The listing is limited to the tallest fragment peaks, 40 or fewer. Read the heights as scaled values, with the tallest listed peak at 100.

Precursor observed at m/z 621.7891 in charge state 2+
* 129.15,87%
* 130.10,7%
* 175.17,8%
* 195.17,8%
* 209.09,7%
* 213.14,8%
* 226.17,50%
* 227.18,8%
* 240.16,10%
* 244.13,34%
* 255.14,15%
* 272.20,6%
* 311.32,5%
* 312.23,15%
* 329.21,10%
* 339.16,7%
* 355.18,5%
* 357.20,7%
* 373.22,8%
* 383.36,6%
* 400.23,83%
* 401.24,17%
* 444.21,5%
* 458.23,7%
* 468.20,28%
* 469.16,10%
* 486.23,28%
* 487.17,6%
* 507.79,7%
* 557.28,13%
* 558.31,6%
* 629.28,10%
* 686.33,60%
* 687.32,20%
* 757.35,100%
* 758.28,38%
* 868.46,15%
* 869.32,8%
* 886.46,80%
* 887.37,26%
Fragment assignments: y1 175.17, y2-NH3 255.14, y2 272.20, y3-H2O 311.32, y3-NH3 312.23, y3 or a3 329.21, b3-H2O 339.16, b3 357.20, y4 400.23, y4 13C 401.24, a4 458.23, b4-H2O 468.20, b4 486.23, b4 13C 487.17, y11^2 507.79, b5 557.28, b5 13C 558.31, y7 629.28, y8 686.33, y8 13C 687.32, y9 757.35, y9 13C 758.28, y10-H2O 868.46, y10 886.46, y10 13C 887.37
Shortlist:
1. [Acetyl]-ADKEAGGGDAGPR [secure]
PTMs: acetylation on the N-terminus; Formula: C49H79N17O21; Monoisotopic mass: 1241.5636 Da; Error: +0.0 ppm; Matched intensity: 70%; Bond coverage: 8 of 12; Protein: Heat shock 70 kDa protein 12A (Hspa12a, Q8K0U4); Measured neutral mass: 1241.564 Da; Order not shown by the fragments: A1-D2, G7-D9, A10-G11

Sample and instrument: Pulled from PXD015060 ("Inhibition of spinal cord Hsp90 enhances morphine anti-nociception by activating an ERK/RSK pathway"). Organism: Mus musculus. Instrument | Orbitrap Fusion Lumos. Fragment tolerance: 0.5 m/z.